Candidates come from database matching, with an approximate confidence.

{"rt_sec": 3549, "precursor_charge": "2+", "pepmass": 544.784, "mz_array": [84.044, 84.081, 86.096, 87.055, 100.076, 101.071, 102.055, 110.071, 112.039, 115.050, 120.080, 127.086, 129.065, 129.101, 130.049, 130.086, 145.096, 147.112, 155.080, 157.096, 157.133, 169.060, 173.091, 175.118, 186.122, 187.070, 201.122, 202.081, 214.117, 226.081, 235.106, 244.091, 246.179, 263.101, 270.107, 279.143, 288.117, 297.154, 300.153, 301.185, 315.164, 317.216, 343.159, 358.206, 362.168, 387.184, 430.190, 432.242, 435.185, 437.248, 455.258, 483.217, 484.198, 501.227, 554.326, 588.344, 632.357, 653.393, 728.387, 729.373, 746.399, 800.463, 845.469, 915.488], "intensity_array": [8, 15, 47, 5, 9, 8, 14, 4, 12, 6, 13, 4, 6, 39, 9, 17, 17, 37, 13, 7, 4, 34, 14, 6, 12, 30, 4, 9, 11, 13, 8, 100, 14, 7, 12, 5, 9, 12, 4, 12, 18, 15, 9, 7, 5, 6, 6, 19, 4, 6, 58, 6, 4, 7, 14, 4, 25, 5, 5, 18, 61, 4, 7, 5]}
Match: (+42.01)-SGGVNSIDAVK
Confidence in the match: very high, 99%
Competing matches: none in contention
Molecular formula: C45H77N13O18; Theoretical neutral mass: 1087.5510 Da; Share of listed intensity explained: 67%; Bond coverage: 9 of 10; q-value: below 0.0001; Protein: Tropomyosin alpha-3 chain-like (LOC115581997, A0A671UX99); Protein positions: 2-12
Fragment assignments: 244.091 (b3); 746.399 (y7); 86.096 (Imm-L/I); 129.101 (y1-H2O); 147.112 (y1); 169.060 (b2-H2O); 187.070 (b2); 632.357 (y6); 432.242 (y4); 315.164 (a4); 729.373 (y7-NH3); 130.086 (y1-NH3); 84.081 (Imm-K-NH3); 317.216 (y3); 246.179 (y2); 102.055 (a1); 226.081 (b3-H2O); 186.122 (int VN-CO); 214.117 (int VN); 130.049 (b1); 343.159 (b4); 202.081 (int NS); 845.469 (y8); 157.096 (int GV); 115.050 (int GG); 387.184 (int SIDA); 430.190 (int NSID); 728.387 (y7-H2O); 87.055 (Imm-N); 300.153 (int IDA); 201.122 (int SI)
Probably co-isolated: ATDFVVPGPGK (2+), giving 173.091 (b2); 288.117 (b3); 301.185 (y3); 358.206 (y4); 435.185 (b4); 455.258 (y5); 554.326 (y6); 653.393 (y7); 800.463 (y8); 915.488 (y9)

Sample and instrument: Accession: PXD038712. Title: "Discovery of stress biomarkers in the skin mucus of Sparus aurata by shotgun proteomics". Taxon: Sparus aurata. Digestion protease: trypsin. Mass spectrometer: Q Exactive.